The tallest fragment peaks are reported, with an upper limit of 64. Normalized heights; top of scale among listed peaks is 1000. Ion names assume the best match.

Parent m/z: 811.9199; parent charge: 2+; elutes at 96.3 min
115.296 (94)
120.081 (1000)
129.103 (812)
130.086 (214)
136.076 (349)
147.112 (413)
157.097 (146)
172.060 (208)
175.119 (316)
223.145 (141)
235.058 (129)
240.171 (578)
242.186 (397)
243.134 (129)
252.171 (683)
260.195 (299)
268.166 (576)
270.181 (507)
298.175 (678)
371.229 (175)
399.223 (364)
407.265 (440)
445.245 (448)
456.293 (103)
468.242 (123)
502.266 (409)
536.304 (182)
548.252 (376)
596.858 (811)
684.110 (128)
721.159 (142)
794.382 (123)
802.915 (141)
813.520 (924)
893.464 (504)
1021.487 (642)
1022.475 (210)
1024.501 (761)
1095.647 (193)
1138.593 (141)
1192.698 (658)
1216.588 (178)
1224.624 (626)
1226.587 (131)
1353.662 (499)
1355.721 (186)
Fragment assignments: {"y(1) +K": 147.11, "y(2) +L": 260.20, "y(3) +F": 407.27, "y(4) +E": 536.30, "y(7) +DEI": 893.46, "y(8) +M": 1024.50, "y(10) +SL": 1224.62, "y(11) +E": 1353.66, "b(1) +[Formyl]-K": 157.10, "b(2) +I": 270.18, "b(3) +E": 399.22, "b(10)": 1216.59, "y(1)-NH3": 130.09, "b(2)-H2O": 252.17, "b(4)-H2O": 468.24, "a(1)": 129.10, "a(2)": 242.19, "a(3)": 371.23, "prec-H2O++": 802.92, "int. IE": 243.13, "immonium F": 120.08}
Best match: [Formyl]-KIESLMDEIEFLK 0.75; alternatively K[Formyl]IESLMDEIEFLK 0.15
Localization is not certain.
Precursor neutral mass: 1621.825 Da

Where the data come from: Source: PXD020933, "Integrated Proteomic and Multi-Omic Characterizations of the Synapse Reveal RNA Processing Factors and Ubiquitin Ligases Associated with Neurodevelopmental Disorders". Organisms in this study: Homo sapiens and Mus musculus. Sample conditions: strain: hiPSC-derived induced neurons; material: induced neurons; time: 3 weeks; extract: postsynaptic density fraction. The protein sample was treated with trypsin for digestion. Spectra were recorded on Q Exactive using HCD fragmentation.